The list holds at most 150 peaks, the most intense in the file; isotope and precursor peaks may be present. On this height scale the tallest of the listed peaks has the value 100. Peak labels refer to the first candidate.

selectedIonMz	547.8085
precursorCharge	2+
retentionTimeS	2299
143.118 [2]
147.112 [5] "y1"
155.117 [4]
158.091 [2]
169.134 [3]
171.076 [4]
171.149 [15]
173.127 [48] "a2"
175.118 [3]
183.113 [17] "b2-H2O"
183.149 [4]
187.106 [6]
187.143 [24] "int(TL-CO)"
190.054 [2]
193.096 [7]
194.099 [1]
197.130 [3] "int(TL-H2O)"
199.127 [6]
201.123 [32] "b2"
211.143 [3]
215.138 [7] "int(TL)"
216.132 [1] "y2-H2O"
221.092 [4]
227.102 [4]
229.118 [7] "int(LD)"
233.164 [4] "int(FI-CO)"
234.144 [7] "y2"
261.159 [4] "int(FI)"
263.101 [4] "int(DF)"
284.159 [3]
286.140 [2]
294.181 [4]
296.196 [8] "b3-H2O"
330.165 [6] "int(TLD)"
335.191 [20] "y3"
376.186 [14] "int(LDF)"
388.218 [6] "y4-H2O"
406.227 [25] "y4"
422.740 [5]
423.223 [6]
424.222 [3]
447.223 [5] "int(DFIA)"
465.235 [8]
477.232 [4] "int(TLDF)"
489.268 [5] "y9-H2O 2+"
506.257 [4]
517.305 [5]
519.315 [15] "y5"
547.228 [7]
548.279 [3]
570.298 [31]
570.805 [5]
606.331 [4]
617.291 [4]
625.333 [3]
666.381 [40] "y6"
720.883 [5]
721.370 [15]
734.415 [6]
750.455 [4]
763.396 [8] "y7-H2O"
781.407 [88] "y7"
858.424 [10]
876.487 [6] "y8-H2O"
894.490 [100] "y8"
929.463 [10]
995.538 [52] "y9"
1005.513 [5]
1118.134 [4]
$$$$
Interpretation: VTLDFIATSK
Certainty: 99%
Matched intensity: 71%
Measured neutral mass: 1093.602 Da

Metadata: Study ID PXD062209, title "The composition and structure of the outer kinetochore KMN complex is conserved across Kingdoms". Source organism: Arabidopsis thaliana. Recorded for this sample: material: cell suspension culture; extract: GSrhino affinity purification, on-bead digest. The proteins underwent trypsin digestion. Instrument | Q Exactive.